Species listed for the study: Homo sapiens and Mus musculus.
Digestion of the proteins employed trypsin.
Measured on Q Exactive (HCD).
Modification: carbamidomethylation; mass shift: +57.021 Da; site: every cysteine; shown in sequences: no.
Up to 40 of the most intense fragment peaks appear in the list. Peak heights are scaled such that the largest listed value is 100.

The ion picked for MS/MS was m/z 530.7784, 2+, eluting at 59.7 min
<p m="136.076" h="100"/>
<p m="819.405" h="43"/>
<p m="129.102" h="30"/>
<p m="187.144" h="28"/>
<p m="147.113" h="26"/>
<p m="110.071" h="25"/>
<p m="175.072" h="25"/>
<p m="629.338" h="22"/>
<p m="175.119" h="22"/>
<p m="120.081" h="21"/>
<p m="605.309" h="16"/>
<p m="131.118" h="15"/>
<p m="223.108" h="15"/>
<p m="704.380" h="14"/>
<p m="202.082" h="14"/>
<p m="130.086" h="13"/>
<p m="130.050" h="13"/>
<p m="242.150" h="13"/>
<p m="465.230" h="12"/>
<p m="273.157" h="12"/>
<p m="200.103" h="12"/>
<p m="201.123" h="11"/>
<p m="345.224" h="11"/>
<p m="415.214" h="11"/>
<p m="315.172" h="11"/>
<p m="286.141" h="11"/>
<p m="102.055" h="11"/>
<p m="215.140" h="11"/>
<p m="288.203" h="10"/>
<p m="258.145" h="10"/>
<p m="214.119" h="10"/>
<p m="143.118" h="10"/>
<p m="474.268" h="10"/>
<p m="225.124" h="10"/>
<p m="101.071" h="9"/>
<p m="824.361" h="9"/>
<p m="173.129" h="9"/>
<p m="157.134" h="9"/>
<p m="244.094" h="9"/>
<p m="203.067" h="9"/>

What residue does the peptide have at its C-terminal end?
The residue is arginine (R).

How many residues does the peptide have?
The peptide is 9 residues long.

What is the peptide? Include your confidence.
1. IQDVMEGLR [secure]

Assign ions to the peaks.
101.07 → imm(Q)
102.06 → imm(E)
175.12 → y1
225.12 → b2-NH3
242.15 → b2
288.20 → y2
345.22 → y3
465.23 → y8-H2O²⁺
474.27 → y4
605.31 → y5
704.38 → y6
819.41 → y7

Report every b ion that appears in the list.
b2.